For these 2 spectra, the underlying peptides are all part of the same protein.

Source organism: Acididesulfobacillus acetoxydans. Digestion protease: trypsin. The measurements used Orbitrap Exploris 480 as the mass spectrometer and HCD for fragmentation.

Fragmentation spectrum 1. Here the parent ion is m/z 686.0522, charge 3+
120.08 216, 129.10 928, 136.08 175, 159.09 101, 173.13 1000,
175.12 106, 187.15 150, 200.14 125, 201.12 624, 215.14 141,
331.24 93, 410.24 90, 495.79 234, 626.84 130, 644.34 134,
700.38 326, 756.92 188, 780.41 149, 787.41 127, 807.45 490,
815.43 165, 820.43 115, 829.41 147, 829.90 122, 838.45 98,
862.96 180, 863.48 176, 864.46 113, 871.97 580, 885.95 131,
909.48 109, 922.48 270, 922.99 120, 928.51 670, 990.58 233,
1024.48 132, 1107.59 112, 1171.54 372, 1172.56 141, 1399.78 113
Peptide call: SLLETLFFDPKRYDLAK (0.90)
Assignments:
120.08 216 imm(F), 129.10 928 y1-H2O, 136.08 175 imm(Y), 159.09 101 ?, 173.13 1000 a2,
175.12 106 ?, 187.15 150 internal TL-CO, 200.14 125 y2-H2O, 201.12 624 b2, 215.14 141 internal TL,
331.24 93 y3, 410.24 90 ?, 495.79 234 y8++, 626.84 130 y10++, 644.34 134 ?,
700.38 326 y11++, 756.92 188 y12++, 780.41 149 ?, 787.41 127 ?, 807.45 490 y13++,
815.43 165 ?, 820.43 115 ?, 829.41 147 ?, 829.90 122 ?, 838.45 98 ?,
862.96 180 y14-H2O++, 863.48 176 ?, 864.46 113 ?, 871.97 580 y14++, 885.95 131 ?,
909.48 109 ?, 922.48 270 ?, 922.99 120 ?, 928.51 670 y15++, 990.58 233 y8,
1024.48 132 ?, 1107.59 112 ?, 1171.54 372 ?, 1172.56 141 ?, 1399.78 113 ?

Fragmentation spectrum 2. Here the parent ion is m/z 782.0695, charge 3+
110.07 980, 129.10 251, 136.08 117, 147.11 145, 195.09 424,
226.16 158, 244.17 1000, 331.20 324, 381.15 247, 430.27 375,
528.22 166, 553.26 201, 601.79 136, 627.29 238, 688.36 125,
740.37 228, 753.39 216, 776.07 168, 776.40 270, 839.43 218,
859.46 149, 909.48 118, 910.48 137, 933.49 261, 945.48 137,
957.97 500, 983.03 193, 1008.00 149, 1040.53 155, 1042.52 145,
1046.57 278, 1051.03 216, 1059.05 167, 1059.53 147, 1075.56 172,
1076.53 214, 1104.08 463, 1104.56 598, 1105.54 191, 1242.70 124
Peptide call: HGADFVLVAPNRIDYMDVSPK (0.99)
Assignments:
110.07 980 imm(H), 129.10 251 y1-H2O, 136.08 117 imm(Y), 147.11 145 y1, 195.09 424 b2,
226.16 158 y2-H2O, 244.17 1000 y2, 331.20 324 y3, 381.15 247 b4, 430.27 375 y4,
528.22 166 b5, 553.26 201 ?, 601.79 136 ?, 627.29 238 b6, 688.36 125 ?,
740.37 228 b7, 753.39 216 ?, 776.07 168 prec-H2O+++, 776.40 270 prec-NH3+++, 839.43 218 ?,
859.46 149 y15++, 909.48 118 ?, 910.48 137 b9, 933.49 261 ?, 945.48 137 ?,
957.97 500 b17++, 983.03 193 ?, 1008.00 149 ?, 1040.53 155 ?, 1042.52 145 ?,
1046.57 278 ?, 1051.03 216 b19++, 1059.05 167 ?, 1059.53 147 ?, 1075.56 172 y19++,
1076.53 214 ?, 1104.08 463 y20++, 1104.56 598 ?, 1105.54 191 ?, 1242.70 124 ?

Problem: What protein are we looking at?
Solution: DNA-directed RNA polymerase subunit beta (rpoB, A0A8S0VVU2).

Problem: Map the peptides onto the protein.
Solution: SLLETLFFDPKRYDLAK (251-267), HGADFVLVAPNRIDYMDVSPK (508-528).

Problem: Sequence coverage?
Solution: 38 of the 1121 residues, or 3%.